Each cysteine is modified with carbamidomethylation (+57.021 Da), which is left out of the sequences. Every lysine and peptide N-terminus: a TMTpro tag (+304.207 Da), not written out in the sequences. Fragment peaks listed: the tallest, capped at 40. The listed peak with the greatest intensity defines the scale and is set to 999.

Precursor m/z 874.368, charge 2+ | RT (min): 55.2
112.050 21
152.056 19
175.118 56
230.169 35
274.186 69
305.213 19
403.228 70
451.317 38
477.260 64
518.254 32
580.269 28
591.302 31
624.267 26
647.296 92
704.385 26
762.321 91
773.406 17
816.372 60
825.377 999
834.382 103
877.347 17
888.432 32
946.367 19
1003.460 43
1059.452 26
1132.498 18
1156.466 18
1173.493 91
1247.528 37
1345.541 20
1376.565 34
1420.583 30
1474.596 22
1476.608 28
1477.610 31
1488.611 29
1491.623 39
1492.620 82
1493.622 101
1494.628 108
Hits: {"GDNIS[Phospho]DDEDEVR": 0.99}
Molecular formula: C60[13C]7H108N17[15N]2O33P
Bond coverage: 10 of 11
Precursor neutral mass: 1746.721 Da
Order not shown by the fragments: G1-D2
Peaks accounted for: 175.118 y1; 274.186 y2; 305.213 whole tag; 403.228 y3; 477.260 b2; 518.254 y4; 591.302 b3; 647.296 y5; 704.385 b4; 762.321 y6; 773.406 b5-H3PO4; 825.377 precursor-H3PO4^2+; 877.347 y7; 888.432 b6-H3PO4; 946.367 y8-H3PO4; 1003.460 b7-H3PO4; 1059.452 y9-H3PO4; 1132.498 b8-H3PO4; 1173.493 y10-H3PO4; 1247.528 b9-H3PO4; 1376.565 b10-H3PO4

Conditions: Sample conditions: fraction: 1. The digestion used trypsin. Fragment ions were generated by HCD.